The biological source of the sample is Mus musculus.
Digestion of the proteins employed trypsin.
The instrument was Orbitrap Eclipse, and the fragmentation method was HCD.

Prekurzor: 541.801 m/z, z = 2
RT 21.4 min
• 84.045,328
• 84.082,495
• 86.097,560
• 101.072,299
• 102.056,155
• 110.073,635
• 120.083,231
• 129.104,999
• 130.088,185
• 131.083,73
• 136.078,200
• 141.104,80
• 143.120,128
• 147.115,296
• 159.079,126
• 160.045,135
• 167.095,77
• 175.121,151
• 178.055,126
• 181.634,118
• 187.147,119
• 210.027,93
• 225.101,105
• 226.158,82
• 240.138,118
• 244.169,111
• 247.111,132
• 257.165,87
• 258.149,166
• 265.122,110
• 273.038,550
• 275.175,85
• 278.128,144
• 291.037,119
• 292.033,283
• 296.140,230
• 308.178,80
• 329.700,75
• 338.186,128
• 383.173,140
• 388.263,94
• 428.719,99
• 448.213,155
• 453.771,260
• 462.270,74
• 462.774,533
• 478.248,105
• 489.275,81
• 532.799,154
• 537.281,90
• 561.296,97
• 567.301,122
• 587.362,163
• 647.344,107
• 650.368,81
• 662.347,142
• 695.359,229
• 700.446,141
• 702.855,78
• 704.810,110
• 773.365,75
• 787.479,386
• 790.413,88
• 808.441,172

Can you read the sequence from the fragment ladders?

The precursor at m/z 541.801 with charge 2+ has a neutral mass of 1081.587 Da.

y ladder, read from the C-terminal end, beginning with water plus a proton (19.018):
y1 147.115: +128.097 = K
y2 275.175: +128.060 = Q
y3 388.263: +113.088 = L/I
y5 587.362: +199.099 = perhaps A + Q (order unknown)
y6 700.446: +113.084 = L/I
y7 787.479: +87.033 = S
The gap from the last y ion to the whole peptide (MH+) is 295.12, which corresponds to residues left unassigned

In the b series, reading runs from the N-terminus and begins at a proton (1.007):
b2 159.079: +158.072 = perhaps A + S, or G + T (order unknown)
b3 296.140: +137.061 = H
b4 383.173: +87.033 = S
b6 567.301: +184.128 = perhaps A + L/I (order unknown)
b7 695.359: +128.058 = Q
b8 808.441: +113.082 = L/I
(MH+ - H2O) less the final b ion: 256.14 = perhaps K + Q (order unknown)

Given the precursor mass, the b ion at 567.301 and the y ion at 587.362 break bonds that are 71.06 apart: A

So far the sequence reads <gap 158.072>HSLAQLQK, with masses in place of the unread parts. Mass does not tell L from I, so L stands for either.

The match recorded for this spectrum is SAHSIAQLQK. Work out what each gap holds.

- SA: calculated 158.069, observed 158.072
Total: 1081.588 Da calculated, 1081.587 Da from the precursor.

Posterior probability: 99%
Fragment annotation:
84.045 Imm-Q-NH3
84.082 Imm-K-NH3
86.097 Imm-L/I
101.072 Imm-Q
110.073 Imm-H
129.104 y1-H2O
130.088 y1-NH3
131.083 a2
147.115 y1
159.079 b2
257.165 y2-H2O
258.149 y2-NH3
275.175 y2
278.128 b3-H2O
296.140 b3
338.186 int HSI
383.173 b4
388.263 y3
453.771 y8-H2O++
462.774 y8++
478.248 b5-H2O
532.799 p-H2O++
567.301 b6
587.362 y5
695.359 b7
700.446 y6
787.479 y7
808.441 b8